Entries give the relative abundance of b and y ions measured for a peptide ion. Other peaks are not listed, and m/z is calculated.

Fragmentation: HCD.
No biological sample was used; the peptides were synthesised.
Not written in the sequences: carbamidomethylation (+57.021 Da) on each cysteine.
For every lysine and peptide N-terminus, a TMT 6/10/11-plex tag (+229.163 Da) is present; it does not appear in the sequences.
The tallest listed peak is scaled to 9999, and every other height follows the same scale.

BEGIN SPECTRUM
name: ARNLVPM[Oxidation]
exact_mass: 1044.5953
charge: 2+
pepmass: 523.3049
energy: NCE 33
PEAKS
166.053 [800] (y1);
263.106 [9999] (y2);
342.721 [1500] (b4^2);
392.256 [6899] (b5^2);
440.782 [1899] (b6^2);
457.308 [100] (b2);
684.435 [700] (b4);
783.504 [6098] (b5)
END SPECTRUM

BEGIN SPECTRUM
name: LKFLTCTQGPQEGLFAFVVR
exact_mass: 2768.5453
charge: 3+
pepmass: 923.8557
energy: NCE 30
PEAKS
175.119 [2500] (y1);
274.187 [1200] (y2);
343.254 [800] (b1);
373.256 [1400] (y3);
480.836 [2800] (b4^2);
520.324 [1100] (y4);
531.360 [2300] (b5^2);
591.361 [2300] (y5);
611.375 [2300] (b6^2);
631.848 [2700] (y11^2);
661.899 [3401] (b7^2);
725.928 [9999] (b8^2);
738.430 [2500] (y6);
754.439 [6699] (b9^2);
866.995 [2199] (b11^2);
908.535 [7299] (y8);
931.516 [2600] (b12^2);
960.027 [2199] (b13^2);
1016.569 [1700] (b14^2);
1037.578 [3999] (y9);
1061.712 [1000] (b5);
1090.103 [1899] (b15^2);
1125.621 [1400] (b16^2);
1165.636 [1800] (y10);
1248.690 [1100] (b18^2);
1262.689 [5200] (y11);
1319.711 [6498] (y12);
1322.791 [2099] (b7);
1447.769 [1100] (y13);
1450.849 [2300] (b8);
1507.871 [1700] (b9)
END SPECTRUM

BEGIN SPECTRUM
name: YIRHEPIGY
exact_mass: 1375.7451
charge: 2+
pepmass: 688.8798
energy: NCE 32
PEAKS
182.081 [1000] (y1);
239.103 [800] (y2);
352.187 [700] (y3);
393.234 [1999] (b1);
400.242 [2199] (b4^2);
449.239 [4899] (y4);
464.764 [9999] (b5^2);
506.318 [900] (b2);
513.290 [4599] (b6^2);
569.832 [6000] (b7^2);
578.282 [600] (y5);
598.343 [4799] (b8^2);
662.419 [2400] (b3);
715.341 [1400] (y6);
799.478 [1200] (b4);
871.442 [1200] (y7);
928.520 [4599] (b5);
984.526 [3100] (y8)
END SPECTRUM

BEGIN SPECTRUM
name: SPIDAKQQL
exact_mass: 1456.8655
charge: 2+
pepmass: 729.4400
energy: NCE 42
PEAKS
317.202 [9701] (b1);
527.339 [1600] (b3);
535.834 [1600] (b6^2);
599.863 [1400] (b7^2);
642.366 [9999] (b4);
663.893 [1800] (b8^2);
713.403 [1800] (b5);
745.477 [2700] (y4);
816.514 [6000] (y5);
931.541 [2500] (y6);
1044.625 [1100] (y7);
1141.678 [4499] (y8)
END SPECTRUM

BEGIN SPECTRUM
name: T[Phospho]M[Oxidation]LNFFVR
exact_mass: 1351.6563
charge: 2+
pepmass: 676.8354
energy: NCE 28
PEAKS
175.119 [9999] (y1);
274.187 [1600] (y2);
411.184 [9999] (b1);
421.256 [1899] (y3);
558.220 [1200] (b2);
568.324 [3200] (y4);
671.304 [1700] (b3);
682.367 [3200] (y5);
785.347 [1500] (b4);
795.451 [2099] (y6);
932.415 [1800] (b5);
942.487 [4199] (y7);
1178.552 [1600] (b7)
END SPECTRUM

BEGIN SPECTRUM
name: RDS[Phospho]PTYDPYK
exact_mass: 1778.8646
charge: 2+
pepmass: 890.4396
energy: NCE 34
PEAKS
376.276 [2099] (y1);
386.271 [900] (b1);
501.298 [1200] (b2);
539.339 [400] (y2);
636.392 [9999] (y3);
751.419 [600] (y4);
914.482 [300] (y5);
1112.583 [1300] (y7);
1144.487 [800] (b7)
END SPECTRUM

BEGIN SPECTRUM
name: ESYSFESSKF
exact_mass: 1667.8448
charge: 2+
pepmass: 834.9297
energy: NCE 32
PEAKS
359.213 [8598] (b1);
446.245 [5898] (b2);
523.344 [3000] (y2);
609.308 [5200] (b3);
610.376 [3601] (y3);
696.340 [5497] (b4);
697.408 [9301] (y4);
752.390 [9398] (b9^2);
826.451 [9999] (y5);
843.409 [4499] (b5);
972.451 [8500] (b6);
973.519 [5800] (y6);
1059.483 [3701] (b7);
1060.551 [7597] (y7);
1146.515 [2400] (b8);
1223.615 [4199] (y8);
1310.647 [8798] (y9)
END SPECTRUM

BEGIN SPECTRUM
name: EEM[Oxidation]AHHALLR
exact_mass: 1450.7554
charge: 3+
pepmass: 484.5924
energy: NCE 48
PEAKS
175.119 [6967] (y1);
288.203 [1212] (y2);
305.195 [1817] (y5^2);
359.213 [4848] (b1);
373.725 [303] (y6^2);
401.287 [2424] (y3);
472.324 [8485] (y4);
488.255 [9999] (b2);
609.383 [5151] (y5);
635.291 [1515] (b3);
706.328 [606] (b4);
746.442 [303] (y6);
843.387 [303] (b5)
END SPECTRUM

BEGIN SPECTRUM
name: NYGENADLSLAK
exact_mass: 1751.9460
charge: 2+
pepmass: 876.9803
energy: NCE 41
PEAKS
344.213 [9999] (b1);
376.276 [6699] (y1);
447.313 [5200] (y2);
507.276 [3300] (b2);
560.397 [2400] (y3);
564.298 [2400] (b3);
647.429 [2900] (y4);
693.341 [3501] (b4);
760.513 [2700] (y5);
807.383 [3401] (b5);
875.540 [900] (y6);
878.421 [1300] (b6);
946.577 [600] (y7);
993.448 [7597] (b7);
1060.620 [400] (y8);
1106.532 [1100] (b8);
1193.564 [1400] (b9);
1246.684 [300] (y10);
1306.648 [500] (b10);
1377.685 [200] (b11);
1409.747 [200] (y11)
END SPECTRUM

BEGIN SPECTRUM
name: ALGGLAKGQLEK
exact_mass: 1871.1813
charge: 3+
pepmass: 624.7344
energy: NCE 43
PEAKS
301.207 [9999] (b1);
376.276 [7900] (y1);
414.291 [3401] (b2);
471.313 [1999] (b3);
505.318 [2600] (y2);
528.334 [3701] (b4);
535.360 [1200] (b7^2);
563.871 [1100] (b8^2);
580.874 [800] (y6^2);
616.392 [800] (y7^2);
618.402 [2400] (y3);
627.900 [1899] (b9^2);
641.418 [3601] (b5);
672.934 [300] (y8^2);
684.442 [900] (b10^2);
701.445 [900] (y9^2);
712.456 [2199] (b6);
729.956 [1500] (y10^2);
746.461 [700] (y4);
748.964 [900] (b11^2);
786.498 [1300] (y11^2);
803.482 [3601] (y5);
1160.740 [300] (y6)
END SPECTRUM

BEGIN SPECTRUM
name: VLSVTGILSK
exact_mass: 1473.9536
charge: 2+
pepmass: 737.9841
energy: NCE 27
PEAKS
329.239 [8197] (b1);
376.276 [5600] (y1);
442.323 [6601] (b2);
463.308 [4799] (y2);
529.355 [5200] (b3);
576.392 [6098] (y3);
628.423 [7499] (b4);
689.476 [2400] (y4);
746.497 [7001] (y5);
786.492 [1899] (b6);
847.545 [9999] (y6);
899.576 [4899] (b7);
946.613 [4299] (y7);
1012.660 [4699] (b8);
1033.646 [6601] (y8);
1099.692 [2800] (b9);
1146.729 [9799] (y9)
END SPECTRUM